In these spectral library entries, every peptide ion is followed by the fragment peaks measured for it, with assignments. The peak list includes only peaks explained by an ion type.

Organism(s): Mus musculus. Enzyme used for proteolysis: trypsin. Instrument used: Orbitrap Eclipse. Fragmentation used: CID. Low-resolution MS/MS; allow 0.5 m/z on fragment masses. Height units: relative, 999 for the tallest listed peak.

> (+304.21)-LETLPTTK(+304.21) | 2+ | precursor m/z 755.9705
418.4 : 416 b1
451.5 : 821 y1
519.3 : 97 a2
547.4 : 480 b2
552.4 : 351 y2
630.4 : 206 b3-18
648.5 : 999 b3
653.5 : 116 y3
732.5 : 496 y4-18
743.6 : 348 b4-18
747.0 : 373 precursor-18^2+
750.6 : 181 y4
761.5 : 163 b4
863.5 : 404 y5
959.6 : 93 b6
964.6 : 487 y6
1042.8 : 102 b7-18
1060.7 : 126 b7
1075.7 : 134 y7-18
1093.7 : 552 y7
Posterior probability: 0.99

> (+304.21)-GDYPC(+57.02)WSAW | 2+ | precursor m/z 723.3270
276.2 : 33 y2
363.2 : 54 y3
549.3 : 31 y4
612.4 : 999 a3
640.4 : 181 b3
641.2 : 15 b3 13C
714.4 : 32 precursor-18^2+
806.4 : 167 y6
807.4 : 15 y6 13C
897.5 : 99 b5
1083.5 : 176 b6
1170.6 : 120 b7
1241.6 : 118 b8
Posterior probability: 0.99